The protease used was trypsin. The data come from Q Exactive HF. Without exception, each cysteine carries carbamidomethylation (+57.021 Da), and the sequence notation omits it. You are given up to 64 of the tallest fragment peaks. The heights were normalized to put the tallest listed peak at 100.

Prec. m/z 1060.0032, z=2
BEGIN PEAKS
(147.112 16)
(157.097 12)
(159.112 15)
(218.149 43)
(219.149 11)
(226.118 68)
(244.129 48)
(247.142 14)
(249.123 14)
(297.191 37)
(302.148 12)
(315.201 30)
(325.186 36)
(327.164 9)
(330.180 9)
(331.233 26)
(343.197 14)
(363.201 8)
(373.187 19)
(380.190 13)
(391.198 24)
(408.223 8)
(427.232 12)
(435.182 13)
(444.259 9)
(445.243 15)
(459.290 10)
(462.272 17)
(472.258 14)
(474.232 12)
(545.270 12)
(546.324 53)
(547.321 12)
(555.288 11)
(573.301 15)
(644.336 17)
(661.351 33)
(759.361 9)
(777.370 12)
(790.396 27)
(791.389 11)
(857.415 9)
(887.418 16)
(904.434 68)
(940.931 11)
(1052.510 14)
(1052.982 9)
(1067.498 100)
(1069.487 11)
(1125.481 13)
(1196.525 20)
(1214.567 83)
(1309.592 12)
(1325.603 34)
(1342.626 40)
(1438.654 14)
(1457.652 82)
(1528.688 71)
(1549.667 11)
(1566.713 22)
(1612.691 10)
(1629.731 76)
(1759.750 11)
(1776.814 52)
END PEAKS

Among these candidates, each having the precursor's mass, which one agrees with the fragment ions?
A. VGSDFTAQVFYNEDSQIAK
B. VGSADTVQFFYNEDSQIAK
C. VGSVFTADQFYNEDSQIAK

Candidate C. Matched b and y ions per candidate: 13 for A, 13 for B and 20 for C.

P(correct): 0.99
Annotated peaks:
147.11  y1
157.10  b2
218.15  y2
219.15  internal VF-CO
226.12  b3-H2O
244.13  b3
247.14  internal VF
249.12  internal FT
315.20  a4
325.19  b4-H2O
331.23  y3
343.20  b4
391.20  internal GSVF
459.29  y4
472.26  b5-H2O
546.32  y5
573.30  b6-H2O
644.34  b7-H2O
661.35  y6
759.36  b8-H2O
777.37  b8
790.40  y7
887.42  b9-H2O
904.43  y8
1052.51  b10
1067.50  y9
1214.57  y10
1325.60  y11-NH3
1342.63  y11
1457.65  y12
1528.69  y13
1629.73  y14
1776.81  y15